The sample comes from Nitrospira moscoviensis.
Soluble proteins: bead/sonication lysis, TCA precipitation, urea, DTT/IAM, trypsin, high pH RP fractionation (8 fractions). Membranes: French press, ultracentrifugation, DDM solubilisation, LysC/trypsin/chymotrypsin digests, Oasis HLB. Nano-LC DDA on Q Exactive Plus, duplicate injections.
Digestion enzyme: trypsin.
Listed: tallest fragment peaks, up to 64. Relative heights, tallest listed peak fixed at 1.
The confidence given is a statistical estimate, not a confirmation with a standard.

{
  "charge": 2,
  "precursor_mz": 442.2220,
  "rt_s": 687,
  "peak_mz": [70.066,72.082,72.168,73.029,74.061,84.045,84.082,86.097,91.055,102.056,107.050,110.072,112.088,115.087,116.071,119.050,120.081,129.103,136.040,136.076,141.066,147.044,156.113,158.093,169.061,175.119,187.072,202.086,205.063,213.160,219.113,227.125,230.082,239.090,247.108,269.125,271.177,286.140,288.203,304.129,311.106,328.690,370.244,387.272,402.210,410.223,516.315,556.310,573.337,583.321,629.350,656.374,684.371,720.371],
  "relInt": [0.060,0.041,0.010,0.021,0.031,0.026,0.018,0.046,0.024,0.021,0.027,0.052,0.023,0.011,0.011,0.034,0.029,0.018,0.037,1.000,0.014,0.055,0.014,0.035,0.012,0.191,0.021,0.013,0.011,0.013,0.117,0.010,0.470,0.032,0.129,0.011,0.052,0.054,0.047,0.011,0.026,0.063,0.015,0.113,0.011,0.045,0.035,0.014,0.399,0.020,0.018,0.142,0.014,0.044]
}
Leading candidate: YM(+15.99)GEVLR
Probability: 0.99
Other possibilities: none close
Precursor mass error: +2.8 ppm
Explained intensity: 67%
Cleavages seen: 6 of 6
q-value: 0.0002
Source protein: Large ribosomal subunit protein uL6 (rplF, A0A0K2G9V7)
Taxon: Nitrospira moscoviensis
Order not shown by the fragments: none
Labelled peaks:
72.082,V immonium
84.045,E-18 immonium
86.097,L/I immonium
102.056,E immonium
112.088,R-17 immonium
136.076,Y immonium
158.093,y1-17
169.061,internal-GE-18
175.119,y1
187.072,internal-GE
205.063,internal-M(+15.99)G
213.160,internal-VL
247.108,b2-64
271.177,y2-17
286.140,internal-GEV
288.203,y2
304.129,b3-64
311.106,b2
370.244,y3-17
387.272,y3
410.223,precursor-64^2
516.315,y4
556.310,y5-17
573.337,y5
656.374,y6-64
720.371,y6